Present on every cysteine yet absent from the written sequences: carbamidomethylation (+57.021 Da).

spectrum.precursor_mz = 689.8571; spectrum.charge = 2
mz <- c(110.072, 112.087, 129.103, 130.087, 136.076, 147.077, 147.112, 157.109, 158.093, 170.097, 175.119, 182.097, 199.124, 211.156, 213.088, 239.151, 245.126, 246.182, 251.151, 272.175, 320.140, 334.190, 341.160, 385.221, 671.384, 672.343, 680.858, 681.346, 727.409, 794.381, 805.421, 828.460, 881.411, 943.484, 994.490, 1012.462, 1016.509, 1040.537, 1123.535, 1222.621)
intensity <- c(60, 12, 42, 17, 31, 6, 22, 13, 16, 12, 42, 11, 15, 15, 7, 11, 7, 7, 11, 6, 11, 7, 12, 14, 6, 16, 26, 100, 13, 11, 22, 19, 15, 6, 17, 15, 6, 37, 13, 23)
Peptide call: RVELSYGPGGTSR
Est. probability: 0.99
Other candidates: none found
Modified residues: none
Molecular formula: C58H95N19O20
Precursor mass error: -0.3 ppm
Matched intensity: 51%
Backbone bonds with an ion: 8 of 12
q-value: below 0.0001
Protein's organism: Neurospora crassa
Precursor neutral mass: 1377.700 Da
Ions assigned: prec-17^2 = 681.35 | y1 = 175.12 | imm. Y = 136.08 | prec-18^2 = 680.86 | y12 = 1222.62 | b7 = 805.42 | y10 = 994.49 | y1-17 = 158.09 | y9 = 881.41 | b3 = 385.22 | y11 = 1123.54 | y1-18 = 157.11 | imm. R-17 = 112.09 | b2-17 = 239.15 | y8 = 794.38 | y2-17 = 245.13 | b10 = 1016.51

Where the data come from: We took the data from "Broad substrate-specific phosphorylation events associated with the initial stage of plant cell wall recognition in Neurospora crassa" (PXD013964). The biological source of the sample is Neurospora crassa. Sample conditions: strain: FGSC 2489; genotype: wild type; medium: Vogel's salts, pre-grown on 2% sucrose; treatment: D-galacturonic acid + L-rhamnose; dose: 1 mM each; time: 2 minute. Protein digestion was performed with trypsin. The instrument used was Q Exactive.